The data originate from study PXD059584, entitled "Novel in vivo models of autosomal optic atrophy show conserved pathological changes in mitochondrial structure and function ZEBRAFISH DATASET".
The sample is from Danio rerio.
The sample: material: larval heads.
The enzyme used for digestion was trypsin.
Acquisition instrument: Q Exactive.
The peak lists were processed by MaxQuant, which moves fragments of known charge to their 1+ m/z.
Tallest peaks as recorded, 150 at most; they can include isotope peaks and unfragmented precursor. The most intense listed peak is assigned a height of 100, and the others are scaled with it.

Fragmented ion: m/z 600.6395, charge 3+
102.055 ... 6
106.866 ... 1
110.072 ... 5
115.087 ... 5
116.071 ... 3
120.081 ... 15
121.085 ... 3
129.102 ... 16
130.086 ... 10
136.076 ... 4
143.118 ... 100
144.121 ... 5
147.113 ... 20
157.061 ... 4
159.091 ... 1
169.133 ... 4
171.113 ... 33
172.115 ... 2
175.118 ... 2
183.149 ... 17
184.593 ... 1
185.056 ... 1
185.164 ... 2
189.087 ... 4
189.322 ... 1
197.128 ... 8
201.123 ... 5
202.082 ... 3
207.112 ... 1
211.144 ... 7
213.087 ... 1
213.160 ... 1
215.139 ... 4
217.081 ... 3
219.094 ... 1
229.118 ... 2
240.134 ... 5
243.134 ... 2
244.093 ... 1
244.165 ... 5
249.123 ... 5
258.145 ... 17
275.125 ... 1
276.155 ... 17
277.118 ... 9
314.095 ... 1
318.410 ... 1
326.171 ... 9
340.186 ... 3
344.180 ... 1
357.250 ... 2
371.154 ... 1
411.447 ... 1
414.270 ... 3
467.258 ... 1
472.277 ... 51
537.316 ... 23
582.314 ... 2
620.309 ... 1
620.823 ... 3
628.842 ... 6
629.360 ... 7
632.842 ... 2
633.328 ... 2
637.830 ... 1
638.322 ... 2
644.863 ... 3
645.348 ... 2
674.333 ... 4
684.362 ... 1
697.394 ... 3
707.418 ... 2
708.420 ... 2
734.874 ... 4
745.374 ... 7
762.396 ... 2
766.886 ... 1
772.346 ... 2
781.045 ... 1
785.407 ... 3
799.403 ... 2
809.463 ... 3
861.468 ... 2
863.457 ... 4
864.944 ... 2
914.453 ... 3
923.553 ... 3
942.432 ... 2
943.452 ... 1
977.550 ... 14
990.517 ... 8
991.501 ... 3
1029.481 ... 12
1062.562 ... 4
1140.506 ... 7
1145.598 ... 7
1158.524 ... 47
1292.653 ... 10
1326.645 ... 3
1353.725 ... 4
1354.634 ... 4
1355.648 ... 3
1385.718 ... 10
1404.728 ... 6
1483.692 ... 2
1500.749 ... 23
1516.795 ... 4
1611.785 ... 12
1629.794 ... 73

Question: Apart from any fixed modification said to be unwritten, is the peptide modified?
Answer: No modifications to list.

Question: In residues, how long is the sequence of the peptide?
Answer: It contains 16 residues.

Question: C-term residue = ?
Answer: Lysine (K).

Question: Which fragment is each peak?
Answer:
| m/z | ion |
|---|---|
| 147.113 | y1 |
| 276.155 | y2 |
| 472.277 | y4 |
| 674.333 | y6 |
| 745.374 | y7 |
| 628.842 | y11^2+ |
| 1385.718 | y12 |
| 1500.749 | y13 |
| 1629.794 | y14 |
| 864.944 | y15^2+ |
| 171.113 | b2 |
| 129.102 | y1-H2O |
| 130.086 | y1-NH3 |
| 258.145 | y2-H2O |
| 684.362 | y12-H2O^2+ |
| 1611.785 | y14-H2O |
| 143.118 | a2 |
| 169.133 | int(PV-CO) |
| 197.128 | int(PV) |
| 201.123 | int(VE-CO) |
| 213.087 | int(DP) |
| 215.139 | int(EL-CO) |
| 229.118 | int(VE) |
| 243.134 | int(EL) |
| 326.171 | int(PVE) |
| 371.154 | int(ASDP) |
| 102.055 | imm. E |
| 144.121 | a2 13C |
| 172.115 | b2 13C |

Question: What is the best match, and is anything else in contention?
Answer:
1. AVEDELREIASDPVEK (confident, 99%)